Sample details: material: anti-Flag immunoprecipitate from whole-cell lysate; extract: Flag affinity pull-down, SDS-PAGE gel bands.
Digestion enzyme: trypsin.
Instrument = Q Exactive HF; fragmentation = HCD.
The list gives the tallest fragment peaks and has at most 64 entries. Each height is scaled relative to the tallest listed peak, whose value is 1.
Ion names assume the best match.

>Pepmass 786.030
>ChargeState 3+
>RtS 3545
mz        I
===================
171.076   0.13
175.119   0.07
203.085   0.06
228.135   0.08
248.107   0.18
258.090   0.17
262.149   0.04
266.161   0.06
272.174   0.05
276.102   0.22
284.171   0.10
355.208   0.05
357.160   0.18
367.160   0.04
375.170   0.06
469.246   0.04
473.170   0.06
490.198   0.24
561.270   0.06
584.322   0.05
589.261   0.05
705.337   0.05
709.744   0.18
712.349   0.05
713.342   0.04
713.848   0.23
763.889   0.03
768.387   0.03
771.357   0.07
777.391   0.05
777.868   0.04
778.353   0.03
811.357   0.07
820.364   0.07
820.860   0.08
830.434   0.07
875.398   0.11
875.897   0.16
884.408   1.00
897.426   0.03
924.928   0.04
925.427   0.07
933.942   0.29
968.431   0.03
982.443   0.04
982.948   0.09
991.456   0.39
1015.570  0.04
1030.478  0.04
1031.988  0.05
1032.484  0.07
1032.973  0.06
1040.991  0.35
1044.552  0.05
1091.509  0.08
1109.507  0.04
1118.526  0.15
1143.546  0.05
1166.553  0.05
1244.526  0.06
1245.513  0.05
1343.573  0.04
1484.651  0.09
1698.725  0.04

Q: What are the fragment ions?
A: y2 284.171; y3 355.208; y4 469.246; y12++ 713.848; y13++ 771.357; y15++ 884.408; y16++ 933.942; y17++ 991.456; y18++ 1040.991; y19++ 1091.509; b2 276.102; b3 375.170; b4 490.198; b5 589.261; y2-H2O 266.161; y12-NH3++ 705.337; y15-H2O++ 875.398; y15-NH3++ 875.897; y16-H2O++ 924.928; y16-NH3++ 925.427; y17-H2O++ 982.443; y17-NH3++ 982.948; y18-H2O++ 1031.988; y18-NH3++ 1032.484; b2-H2O 258.090; b3-H2O 357.160; b13-H2O++ 778.353; a2 248.107; a5 561.270

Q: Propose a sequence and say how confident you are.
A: C[Propionamide]TVDVPEDLREAC[Propionamide]ANENAHK
Reliability: 99%
Lower-ranked matches: none